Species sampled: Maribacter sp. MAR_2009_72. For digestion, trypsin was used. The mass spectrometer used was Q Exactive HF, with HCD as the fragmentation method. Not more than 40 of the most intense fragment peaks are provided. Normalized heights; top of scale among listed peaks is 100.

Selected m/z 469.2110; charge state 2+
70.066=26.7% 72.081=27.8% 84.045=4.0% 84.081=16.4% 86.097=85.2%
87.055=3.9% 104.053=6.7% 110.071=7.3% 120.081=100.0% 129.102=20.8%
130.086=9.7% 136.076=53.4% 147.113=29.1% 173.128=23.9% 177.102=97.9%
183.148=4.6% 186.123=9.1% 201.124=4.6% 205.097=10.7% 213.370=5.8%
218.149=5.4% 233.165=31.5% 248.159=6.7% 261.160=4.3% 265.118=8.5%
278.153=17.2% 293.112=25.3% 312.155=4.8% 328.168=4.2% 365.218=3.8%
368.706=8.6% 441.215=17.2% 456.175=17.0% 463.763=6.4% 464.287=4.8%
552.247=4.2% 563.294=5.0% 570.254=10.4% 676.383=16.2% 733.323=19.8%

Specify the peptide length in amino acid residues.
7 residues long.

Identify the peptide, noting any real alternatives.
  GFYEYMK: confident, 99%

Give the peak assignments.
147.113 = y_1, 278.153 = y_2, 441.215 = y_3, 570.254 = y_4, 733.323 = y_5, 205.097 = b_2, 129.102 = y_1-18, 130.086 = y_1-17, 552.247 = y_4-18, 177.102 = a_2, 265.118 = int(YE-28), 293.112 = int(YE), 456.175 = int(YEY), 84.045 = imm(E-18), 84.081 = imm(K-17), 104.053 = imm(M), 120.081 = imm(F), 136.076 = imm(Y)

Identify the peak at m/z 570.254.
mz=570.254; ion=y_4; description=the last 4 residues (EYMK), charge 1+

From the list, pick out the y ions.
y1, y2, y3, y4 and y5.

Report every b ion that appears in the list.
b2.